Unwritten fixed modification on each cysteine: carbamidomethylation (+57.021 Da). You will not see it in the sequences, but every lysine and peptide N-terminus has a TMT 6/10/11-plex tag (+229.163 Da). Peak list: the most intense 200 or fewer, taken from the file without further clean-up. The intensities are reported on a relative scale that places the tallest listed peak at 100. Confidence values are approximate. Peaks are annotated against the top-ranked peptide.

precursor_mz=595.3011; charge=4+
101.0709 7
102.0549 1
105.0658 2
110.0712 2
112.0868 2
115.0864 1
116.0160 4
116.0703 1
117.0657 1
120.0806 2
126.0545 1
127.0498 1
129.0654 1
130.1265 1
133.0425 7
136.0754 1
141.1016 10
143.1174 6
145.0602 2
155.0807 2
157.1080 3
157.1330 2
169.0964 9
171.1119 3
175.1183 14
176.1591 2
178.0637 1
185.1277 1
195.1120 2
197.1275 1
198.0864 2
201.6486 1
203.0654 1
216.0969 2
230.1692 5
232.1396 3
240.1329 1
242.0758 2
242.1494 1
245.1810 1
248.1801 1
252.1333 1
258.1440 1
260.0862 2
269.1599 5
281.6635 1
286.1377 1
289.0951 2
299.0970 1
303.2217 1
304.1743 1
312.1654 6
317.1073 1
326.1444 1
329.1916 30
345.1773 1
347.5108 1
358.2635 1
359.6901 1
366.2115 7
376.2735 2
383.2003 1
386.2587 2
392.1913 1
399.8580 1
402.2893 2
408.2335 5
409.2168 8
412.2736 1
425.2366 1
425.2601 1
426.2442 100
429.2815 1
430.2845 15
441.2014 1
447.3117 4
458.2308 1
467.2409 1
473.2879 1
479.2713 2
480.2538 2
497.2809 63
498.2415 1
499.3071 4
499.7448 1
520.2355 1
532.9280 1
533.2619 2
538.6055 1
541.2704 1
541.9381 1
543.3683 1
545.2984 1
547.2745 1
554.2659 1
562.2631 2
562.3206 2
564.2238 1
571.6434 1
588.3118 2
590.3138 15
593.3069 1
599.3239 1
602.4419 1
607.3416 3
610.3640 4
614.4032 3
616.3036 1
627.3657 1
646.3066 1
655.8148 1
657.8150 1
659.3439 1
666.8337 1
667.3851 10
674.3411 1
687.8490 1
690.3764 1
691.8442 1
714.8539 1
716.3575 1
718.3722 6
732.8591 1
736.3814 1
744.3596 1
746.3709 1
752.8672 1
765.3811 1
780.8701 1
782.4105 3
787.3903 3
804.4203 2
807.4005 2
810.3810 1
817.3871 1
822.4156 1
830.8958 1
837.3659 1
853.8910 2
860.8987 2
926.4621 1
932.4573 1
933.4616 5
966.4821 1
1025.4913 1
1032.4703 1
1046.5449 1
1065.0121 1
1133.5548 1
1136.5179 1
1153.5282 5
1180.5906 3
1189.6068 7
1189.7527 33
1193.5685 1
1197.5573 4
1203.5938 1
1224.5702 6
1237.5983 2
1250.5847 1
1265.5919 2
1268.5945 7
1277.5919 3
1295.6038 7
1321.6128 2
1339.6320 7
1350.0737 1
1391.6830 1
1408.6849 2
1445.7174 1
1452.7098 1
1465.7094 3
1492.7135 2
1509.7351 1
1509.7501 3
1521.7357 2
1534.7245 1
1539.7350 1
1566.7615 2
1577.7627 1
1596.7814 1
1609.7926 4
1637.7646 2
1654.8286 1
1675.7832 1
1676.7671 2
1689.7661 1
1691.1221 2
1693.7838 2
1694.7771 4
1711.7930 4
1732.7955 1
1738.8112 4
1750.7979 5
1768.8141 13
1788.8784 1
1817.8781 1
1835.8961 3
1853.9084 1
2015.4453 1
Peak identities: 329.1916 y3 | 430.2845 b2 | 590.3138 b3 | 175.1183 y1 | 101.0709 Imm-Q | 133.0425 Imm-C(cam) | 1339.6320 b10 | 1268.5945 b9 | 718.3722 b4 | 312.1654 y3-17 | 230.1692 intact tag | 933.4616 b6 | 1509.7501 b12 | 157.1080 y1-18 | 232.1396 y2 | 787.3903 y16(2+) | 562.3206 a3 | 1492.7135 b12-17 | 112.0868 Imm-R-17 | 402.2893 a2 | 242.1494 internal ALG | 1250.5847 b9-18 | 690.3764 a4 | 1046.5449 b7 | 412.2736 b2-18 | 926.4621 y10 | 286.1377 internal DGI | 714.8539 y15-17(2+) | 303.2217 a1 | 1788.8784 y18 | 1445.7174 y15 | 657.8150 y14-18(2+)
Proposed peptides:
1) TVCQSQLEAALGPDGIASPGR + a sodium ion in place of a proton (+21.982 Da) (site open), 90%
Species: Nematostella vectensis
Precursor neutral mass: 2377.175 Da

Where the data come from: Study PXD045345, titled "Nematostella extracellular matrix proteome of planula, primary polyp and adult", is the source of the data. The sample under study is from Nematostella vectensis. The sample: material: decellularized mesoglea (extracellular matrix). Digest: trypsin. Source instrument: Q Exactive.